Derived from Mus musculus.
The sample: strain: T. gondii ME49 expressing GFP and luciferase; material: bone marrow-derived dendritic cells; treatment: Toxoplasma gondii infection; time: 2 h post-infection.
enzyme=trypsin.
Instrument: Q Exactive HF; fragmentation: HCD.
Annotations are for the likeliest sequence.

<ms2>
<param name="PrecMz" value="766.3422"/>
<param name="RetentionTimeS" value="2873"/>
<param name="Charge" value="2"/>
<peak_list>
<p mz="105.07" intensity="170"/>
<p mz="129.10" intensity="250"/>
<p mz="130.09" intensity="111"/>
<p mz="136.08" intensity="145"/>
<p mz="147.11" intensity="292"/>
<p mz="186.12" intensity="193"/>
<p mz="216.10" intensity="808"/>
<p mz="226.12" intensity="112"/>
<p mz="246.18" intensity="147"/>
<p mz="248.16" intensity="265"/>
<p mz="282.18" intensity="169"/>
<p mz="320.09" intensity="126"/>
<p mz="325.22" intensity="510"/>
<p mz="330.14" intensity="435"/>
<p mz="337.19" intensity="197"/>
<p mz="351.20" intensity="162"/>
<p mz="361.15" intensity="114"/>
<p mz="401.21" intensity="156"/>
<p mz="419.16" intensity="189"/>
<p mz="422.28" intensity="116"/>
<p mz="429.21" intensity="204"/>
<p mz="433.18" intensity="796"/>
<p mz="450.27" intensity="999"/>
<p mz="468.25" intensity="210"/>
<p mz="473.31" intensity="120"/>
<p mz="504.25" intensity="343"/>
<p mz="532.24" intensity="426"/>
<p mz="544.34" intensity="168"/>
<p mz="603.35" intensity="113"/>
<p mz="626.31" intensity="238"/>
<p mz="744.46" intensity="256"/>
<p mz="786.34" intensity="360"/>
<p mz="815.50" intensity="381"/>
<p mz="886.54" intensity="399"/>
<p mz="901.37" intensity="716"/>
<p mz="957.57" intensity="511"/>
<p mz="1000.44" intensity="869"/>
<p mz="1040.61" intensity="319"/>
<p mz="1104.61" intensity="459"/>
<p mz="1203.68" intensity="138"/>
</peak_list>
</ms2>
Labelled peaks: y1-H2O 129.10, y1-NH3 130.09, Y immonium 136.08, y1 147.11, internal-GTG 216.10, y2 248.16, b3 282.18, internal-PAC(triox) 320.09, internal-PAC(triox)V 419.16, b4 433.18, y4 468.25, a5 504.25, b5 532.24, y6 626.31, y7 786.34, y8 901.37, y9 1000.44
Putative peptide: LPAC(triox)VVDC(cam)GTGYTK
Est. probability: 90%
Molecular formula: C63H102N16O24S2; Calculated mass: 1530.6694 Da; Mass error: +0.3 ppm; Bonds covered: 9 of 13; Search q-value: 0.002; Source protein: Actin-related protein 3 (Actr3, Q99JY9); Residues: 5-18; Residues the ladder does not order: L1-A3, G9-T10, G11-Y12